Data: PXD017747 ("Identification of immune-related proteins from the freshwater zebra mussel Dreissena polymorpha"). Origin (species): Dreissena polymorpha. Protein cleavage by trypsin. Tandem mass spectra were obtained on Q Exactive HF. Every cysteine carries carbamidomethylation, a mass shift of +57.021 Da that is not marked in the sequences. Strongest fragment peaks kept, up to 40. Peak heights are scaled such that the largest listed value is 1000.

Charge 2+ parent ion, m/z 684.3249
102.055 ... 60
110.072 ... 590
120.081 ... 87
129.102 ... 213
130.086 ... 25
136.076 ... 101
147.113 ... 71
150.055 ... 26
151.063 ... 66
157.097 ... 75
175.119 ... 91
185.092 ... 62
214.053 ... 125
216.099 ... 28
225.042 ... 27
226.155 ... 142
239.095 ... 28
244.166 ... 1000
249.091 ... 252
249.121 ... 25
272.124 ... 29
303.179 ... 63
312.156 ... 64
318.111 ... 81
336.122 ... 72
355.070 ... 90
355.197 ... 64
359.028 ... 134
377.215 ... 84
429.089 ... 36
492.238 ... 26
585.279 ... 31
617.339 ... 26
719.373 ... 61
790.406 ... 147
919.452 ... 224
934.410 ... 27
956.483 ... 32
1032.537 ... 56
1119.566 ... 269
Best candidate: TM(+15.99)SIEAQVDTTR
Probability correct: 99%
Modified residues: oxidation on M2; Molecular formula: C54H94N16O23S; Intensity explained: 32%; Bonds covered: 8 of 11; Measured neutral mass: 1366.635 Da; Stretches of unproven order: T1-M2, Q7-V8
Annotated peaks: 102.055 imm. E, 175.119 y1, 185.092 b2-CH4SO, 249.091 b2, 272.124 b3-CH4SO, 318.111 b3-H2O, 336.122 b3, 377.215 y3, 492.238 y4, 719.373 y6, 790.406 y7, 919.452 y8, 1032.537 y9, 1119.566 y10